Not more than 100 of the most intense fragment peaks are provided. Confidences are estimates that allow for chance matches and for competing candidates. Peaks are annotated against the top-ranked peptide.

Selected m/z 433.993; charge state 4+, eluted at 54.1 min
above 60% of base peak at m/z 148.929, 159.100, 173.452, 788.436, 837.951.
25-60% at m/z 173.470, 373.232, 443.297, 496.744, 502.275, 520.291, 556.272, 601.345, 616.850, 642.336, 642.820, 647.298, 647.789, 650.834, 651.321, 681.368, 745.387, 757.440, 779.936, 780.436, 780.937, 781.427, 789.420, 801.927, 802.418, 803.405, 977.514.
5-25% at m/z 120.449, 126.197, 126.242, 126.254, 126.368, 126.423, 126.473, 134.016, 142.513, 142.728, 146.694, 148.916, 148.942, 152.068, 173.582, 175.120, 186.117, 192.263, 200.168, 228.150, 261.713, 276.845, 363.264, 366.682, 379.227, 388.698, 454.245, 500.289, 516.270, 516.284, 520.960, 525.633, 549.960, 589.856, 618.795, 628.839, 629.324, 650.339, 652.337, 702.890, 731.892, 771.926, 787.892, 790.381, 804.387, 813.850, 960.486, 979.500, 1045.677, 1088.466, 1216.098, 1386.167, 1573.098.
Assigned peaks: {"y1 +R": 175.120, "z1 +R": 159.100, "z3 +TL": 373.232, "z4 +E": 502.275, "z5 +V": 601.345, "z6 +R": 757.440, "z6^2": 379.227, "z10^2": 589.856, "z12^2 +EP": 702.890, "z14^2 +GP": 779.936, "z14^3": 520.291, "c6": 556.272, "c10": 977.514, "c12^2 +RV": 616.850, "c13^2 +E": 681.368, "c14^2 +T": 731.892, "c15^2 +L": 788.436, "z14^2 iso1": 780.436, "z14^2 iso2": 780.937}
Plausible peptides:
#1 ASGPEPRPPARVETLR (prob. 0.99)
PTMs: none
Matched intensity: 33%
Bond coverage: 9 of 15
Measured neutral mass: 1731.943 Da
Order not fixed by the main ion series: A1-S2, G3-P4, E5-P6, R7-A10

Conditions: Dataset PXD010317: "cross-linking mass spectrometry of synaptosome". Source species: Mus musculus. Recorded for this sample: run type: fraction series; strain: C57BL/6; material: cerebellum; extract: synaptosome fraction; treatment: DSSO cross-linking; fraction: SCX fraction 19. Protease: trypsin. The peptide ions were fragmented by ETD; the mass spectrometer was LTQ Orbitrap Elite.